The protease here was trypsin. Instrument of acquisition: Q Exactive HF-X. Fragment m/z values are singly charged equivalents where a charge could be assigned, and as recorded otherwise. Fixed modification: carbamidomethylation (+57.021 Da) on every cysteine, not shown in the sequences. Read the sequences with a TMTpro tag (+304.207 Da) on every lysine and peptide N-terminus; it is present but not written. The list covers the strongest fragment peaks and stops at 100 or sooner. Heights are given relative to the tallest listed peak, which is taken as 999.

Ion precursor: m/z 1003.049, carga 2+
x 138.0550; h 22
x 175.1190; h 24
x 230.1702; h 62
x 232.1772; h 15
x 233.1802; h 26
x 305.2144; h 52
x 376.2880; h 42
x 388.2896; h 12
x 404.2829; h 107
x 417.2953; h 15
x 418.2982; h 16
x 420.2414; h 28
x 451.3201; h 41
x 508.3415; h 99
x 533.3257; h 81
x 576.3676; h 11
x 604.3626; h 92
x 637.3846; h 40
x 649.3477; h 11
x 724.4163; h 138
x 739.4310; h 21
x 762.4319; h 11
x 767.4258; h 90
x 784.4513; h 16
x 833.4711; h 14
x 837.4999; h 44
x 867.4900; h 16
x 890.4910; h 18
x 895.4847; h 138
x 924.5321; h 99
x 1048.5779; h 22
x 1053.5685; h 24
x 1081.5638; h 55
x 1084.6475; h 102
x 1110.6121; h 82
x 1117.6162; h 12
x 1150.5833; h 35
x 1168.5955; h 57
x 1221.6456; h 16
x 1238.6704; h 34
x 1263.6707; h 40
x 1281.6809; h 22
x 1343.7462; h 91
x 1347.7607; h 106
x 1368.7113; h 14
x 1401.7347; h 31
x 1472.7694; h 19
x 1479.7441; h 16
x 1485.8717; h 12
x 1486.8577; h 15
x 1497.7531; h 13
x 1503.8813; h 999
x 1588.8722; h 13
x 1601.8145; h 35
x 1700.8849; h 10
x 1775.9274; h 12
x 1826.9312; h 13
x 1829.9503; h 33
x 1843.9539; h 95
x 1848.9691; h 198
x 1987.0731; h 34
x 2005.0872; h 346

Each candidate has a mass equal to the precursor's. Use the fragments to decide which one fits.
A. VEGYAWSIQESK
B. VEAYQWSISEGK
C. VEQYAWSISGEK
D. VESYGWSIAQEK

Answer: B
Matched ions (b and y): 5 for A, 21 for B, 15 for C and 5 for D.

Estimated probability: 99%
Explained peaks: tag ion = 305.2144; a1 = 376.2880; b1 = 404.2829; y1 = 451.3201; y2 = 508.3415; b2 = 533.3257; a3 = 576.3676; b3 = 604.3626; y3 = 637.3846; y4 = 724.4163; a4 = 739.4310; b4 = 767.4258; y5 = 837.4999; a5 = 867.4900; b5 = 895.4847; y6 = 924.5321; a6 = 1053.5685; b6 = 1081.5638; y7 = 1110.6121; b7-H2O = 1150.5833; b7 = 1168.5955; y8-NH3 = 1221.6456; y8 = 1238.6704; b8-H2O = 1263.6707; b8 = 1281.6809; b9 = 1368.7113; y9 = 1401.7347; y10 = 1472.7694; b10-H2O = 1479.7441; b10 = 1497.7531; y11 = 1601.8145; precursor = 2005.0872